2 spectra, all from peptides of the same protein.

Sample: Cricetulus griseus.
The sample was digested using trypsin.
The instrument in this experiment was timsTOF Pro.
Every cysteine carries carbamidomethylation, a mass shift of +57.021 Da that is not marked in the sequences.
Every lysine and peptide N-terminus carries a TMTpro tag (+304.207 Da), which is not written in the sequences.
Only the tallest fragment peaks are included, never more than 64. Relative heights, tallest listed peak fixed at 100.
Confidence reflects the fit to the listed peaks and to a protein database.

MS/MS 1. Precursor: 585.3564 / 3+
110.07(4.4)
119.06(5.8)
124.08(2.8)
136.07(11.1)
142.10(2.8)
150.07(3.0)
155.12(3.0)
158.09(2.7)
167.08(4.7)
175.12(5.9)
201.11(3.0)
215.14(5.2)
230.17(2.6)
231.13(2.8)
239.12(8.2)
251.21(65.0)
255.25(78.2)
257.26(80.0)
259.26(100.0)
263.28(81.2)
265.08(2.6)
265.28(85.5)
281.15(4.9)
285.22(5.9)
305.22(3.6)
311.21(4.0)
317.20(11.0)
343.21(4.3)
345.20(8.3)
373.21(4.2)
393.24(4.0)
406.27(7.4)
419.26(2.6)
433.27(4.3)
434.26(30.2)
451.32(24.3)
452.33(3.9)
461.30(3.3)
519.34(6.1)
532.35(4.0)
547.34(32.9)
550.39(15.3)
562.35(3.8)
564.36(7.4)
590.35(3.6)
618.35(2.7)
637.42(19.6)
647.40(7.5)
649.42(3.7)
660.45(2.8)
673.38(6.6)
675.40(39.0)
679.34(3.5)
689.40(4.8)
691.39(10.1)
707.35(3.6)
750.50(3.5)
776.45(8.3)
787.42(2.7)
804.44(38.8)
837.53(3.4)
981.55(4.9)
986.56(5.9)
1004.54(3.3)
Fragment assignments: 451.32 [y(1) +K] | 550.39 [y(2) +V] | 637.42 [y(3) +S] | 750.50 [y(4) +L] | 837.53 [y(5) +S] | 434.26 [b(1) +E] | 547.34 [b(2) +L] | 675.40 [b(3) +Q] | 804.44 [b(4) +E] | 1004.54 [b(6) +LS] | 787.42 [b(4)-NH3] | 986.56 [b(6)-H2O] | 406.27 [a(1)] | 519.34 [a(2)] | 647.40 [a(3)] | 776.45 [a(4)]
Candidates:
#1 ELQELSLSVK [0.99]

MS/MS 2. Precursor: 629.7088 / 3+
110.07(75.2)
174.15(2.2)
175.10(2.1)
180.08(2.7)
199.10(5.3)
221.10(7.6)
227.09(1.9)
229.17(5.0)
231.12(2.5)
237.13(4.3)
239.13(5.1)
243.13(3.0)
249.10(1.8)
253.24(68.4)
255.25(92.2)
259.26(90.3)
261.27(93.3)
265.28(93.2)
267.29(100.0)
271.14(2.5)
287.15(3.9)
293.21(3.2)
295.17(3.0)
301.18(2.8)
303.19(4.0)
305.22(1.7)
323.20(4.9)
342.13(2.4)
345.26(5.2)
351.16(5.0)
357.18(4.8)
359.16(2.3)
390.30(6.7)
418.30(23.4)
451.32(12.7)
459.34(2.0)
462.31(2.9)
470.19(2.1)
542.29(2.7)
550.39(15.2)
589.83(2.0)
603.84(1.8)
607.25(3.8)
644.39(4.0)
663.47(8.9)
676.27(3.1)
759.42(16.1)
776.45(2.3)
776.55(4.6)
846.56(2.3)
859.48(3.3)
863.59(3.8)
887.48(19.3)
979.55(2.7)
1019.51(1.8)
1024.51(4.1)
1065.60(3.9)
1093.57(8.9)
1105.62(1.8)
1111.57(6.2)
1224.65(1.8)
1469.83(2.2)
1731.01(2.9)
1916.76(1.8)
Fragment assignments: 451.32 [y(1) +K] | 550.39 [y(2) +V] | 663.47 [y(3) +L] | 776.55 [y(4) +L] | 863.59 [y(5) +S] | 1469.83 [y(10)] | 418.30 [b(1) +I] | 644.39 [b(3) +PE] | 759.42 [b(4) +D] | 887.48 [b(5) +Q] | 1111.57 [b(7) +HS] | 1224.65 [b(8) +L] | 846.56 [y(5)-NH3] | 390.30 [a(1)] | 859.48 [a(5)] | 342.13 [int(PED)] | 470.19 [int(PEDQ)] | 607.25 [int(PEDQH)] | 110.07 [H immonium] | 305.22 [intact tag]
Candidates:
#1 IPEDQHSLLVK [0.99]

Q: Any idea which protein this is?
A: E3 UFM1-protein ligase 1 (Ufl1, A0A8C2LM00).

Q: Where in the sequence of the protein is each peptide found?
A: IPEDQHSLLVK (719-729), ELQELSLSVK (770-779).

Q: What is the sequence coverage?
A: 21 of 793 amino acid residues (3%).